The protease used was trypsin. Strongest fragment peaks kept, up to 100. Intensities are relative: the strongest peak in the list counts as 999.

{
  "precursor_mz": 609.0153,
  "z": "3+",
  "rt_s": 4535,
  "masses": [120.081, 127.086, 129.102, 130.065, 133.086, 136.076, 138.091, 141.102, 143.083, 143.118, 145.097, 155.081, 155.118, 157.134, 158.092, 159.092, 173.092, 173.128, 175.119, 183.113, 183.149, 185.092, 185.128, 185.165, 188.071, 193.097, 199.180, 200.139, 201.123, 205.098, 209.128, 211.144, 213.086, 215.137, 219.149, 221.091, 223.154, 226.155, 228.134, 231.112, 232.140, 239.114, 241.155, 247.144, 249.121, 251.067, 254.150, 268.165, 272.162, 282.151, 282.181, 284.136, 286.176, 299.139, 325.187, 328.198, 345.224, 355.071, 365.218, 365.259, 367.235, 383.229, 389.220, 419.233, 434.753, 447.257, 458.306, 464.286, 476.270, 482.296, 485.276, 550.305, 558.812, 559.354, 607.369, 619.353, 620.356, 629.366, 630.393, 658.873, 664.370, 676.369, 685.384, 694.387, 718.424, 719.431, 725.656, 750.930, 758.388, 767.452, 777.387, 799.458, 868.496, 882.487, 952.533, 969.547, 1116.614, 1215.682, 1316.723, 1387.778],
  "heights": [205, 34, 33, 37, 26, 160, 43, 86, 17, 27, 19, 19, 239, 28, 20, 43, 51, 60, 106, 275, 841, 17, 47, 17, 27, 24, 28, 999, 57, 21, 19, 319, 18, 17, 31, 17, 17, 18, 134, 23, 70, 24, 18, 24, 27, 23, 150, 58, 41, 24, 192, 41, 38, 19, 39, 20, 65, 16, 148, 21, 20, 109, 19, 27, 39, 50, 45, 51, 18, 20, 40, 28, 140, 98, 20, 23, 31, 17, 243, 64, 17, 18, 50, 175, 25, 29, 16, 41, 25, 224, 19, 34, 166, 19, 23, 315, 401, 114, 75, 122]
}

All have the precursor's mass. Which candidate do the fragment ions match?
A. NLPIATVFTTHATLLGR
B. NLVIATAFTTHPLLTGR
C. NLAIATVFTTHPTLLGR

A, NLPIATVFTTHATLLGR. b and y ions that find a matching peak: 22 for A, 5 for B and 7 for C.

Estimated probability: 99%
Ions assigned: y1 (175.119), y2 (232.140), y3 (345.224), y4 (458.306), y5 (559.354), y6 (630.393), y7 (767.452), y8 (868.496), y8^2+ (434.753), y9 (969.547), y9^2+ (485.276), y10 (1116.614), y10^2+ (558.812), y11 (1215.682), y12 (1316.723), y12^2+ (658.873), y13 (1387.778), y13^2+ (694.387), y14^2+ (750.930), y15^2+ (799.458), b2 (228.134), b3 (325.187), y1-NH3 (158.092), y3-NH3 (328.198), y9-H2O^2+ (476.270), y13-H2O^2+ (685.384), a2 (200.139), int(AT-CO) (145.097), int(AT-H2O) (155.081), int(IA-CO) (157.134), int(AT) (173.092), int(TV-CO) (173.128), int(TV-H2O) (183.113), int(LP-CO) (183.149), int(IA) (185.128), int(TV) (201.123), int(LP) (211.144), int(TL) (215.137), int(VF-CO) (219.149), int(FT-H2O) (231.112), int(TH) (239.114), int(VF) (247.144), int(FT) (249.121), int(ATV-H2O) (254.150), int(IAT-H2O) (268.165), int(ATV) (272.162), int(PIA) (282.181), int(IAT) (286.176), int(PIAT) (383.229), int(PIATV) (482.296), int(PIATVF) (629.366), immonium F (120.081)